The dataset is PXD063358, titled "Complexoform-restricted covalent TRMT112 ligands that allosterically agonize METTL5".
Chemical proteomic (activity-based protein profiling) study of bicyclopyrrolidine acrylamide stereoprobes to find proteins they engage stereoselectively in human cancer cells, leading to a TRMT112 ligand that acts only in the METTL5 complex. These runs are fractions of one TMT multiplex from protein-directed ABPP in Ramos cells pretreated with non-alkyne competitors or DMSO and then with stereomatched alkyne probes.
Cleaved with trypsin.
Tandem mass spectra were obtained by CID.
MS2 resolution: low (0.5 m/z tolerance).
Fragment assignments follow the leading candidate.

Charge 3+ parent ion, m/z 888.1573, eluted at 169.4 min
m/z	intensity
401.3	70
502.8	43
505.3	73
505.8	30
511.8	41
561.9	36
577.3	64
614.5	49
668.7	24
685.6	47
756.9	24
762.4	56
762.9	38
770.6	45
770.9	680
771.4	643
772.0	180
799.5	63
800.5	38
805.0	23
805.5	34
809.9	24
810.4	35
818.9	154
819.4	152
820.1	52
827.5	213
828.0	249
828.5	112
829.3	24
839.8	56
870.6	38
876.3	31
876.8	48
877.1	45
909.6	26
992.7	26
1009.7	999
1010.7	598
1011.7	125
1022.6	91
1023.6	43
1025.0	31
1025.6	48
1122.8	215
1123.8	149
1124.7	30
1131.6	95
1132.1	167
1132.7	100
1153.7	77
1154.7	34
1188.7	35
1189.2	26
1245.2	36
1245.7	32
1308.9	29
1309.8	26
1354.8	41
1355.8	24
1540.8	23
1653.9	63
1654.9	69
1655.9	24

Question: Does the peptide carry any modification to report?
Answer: Yes, the following: a TMTpro tag on the N-terminus.

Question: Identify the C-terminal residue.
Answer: Residue: arginine (R).

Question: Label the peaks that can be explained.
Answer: {"y3 +LLR": 401.3, "y5 +NV": 614.5, "y6 +A": 685.6, "y7 +N": 799.5, "y9 +PL": 1009.7, "y10^2 +L": 561.9, "y11 +W": 1308.9, "b6": 909.6, "b7 +L": 1022.6, "b8 +M": 1153.7, "b10 +SN": 1354.8, "b11 +W": 1540.8, "b11^2": 770.9, "b12 +L": 1653.9, "b12^2": 827.5, "b16^2": 1025.0, "b18^2 +NV": 1131.6, "y9-17": 992.7, "b12-18^2 or b12-17^2": 818.9, "y10 or b18-18^2": 1122.8, "y7 13C": 800.5, "y9 13C": 1010.7, "b7 13C": 1023.6, "b8 13C": 1154.7, "y11 13C": 1309.8, "b10 13C": 1355.8, "b12 13C": 1654.9}

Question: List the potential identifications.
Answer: (tmtpro)-LSSDTTLMSNWLPLNANVLLR
How sure: 0.99

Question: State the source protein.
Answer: Antigen peptide transporter 2 (TAP2, Q03519), residues 253 to 273.

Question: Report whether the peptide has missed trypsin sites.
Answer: No site was missed.

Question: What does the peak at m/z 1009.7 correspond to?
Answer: m/z 1009.7 is y9: the last 9 residues (PLNANVLLR), charge 1+.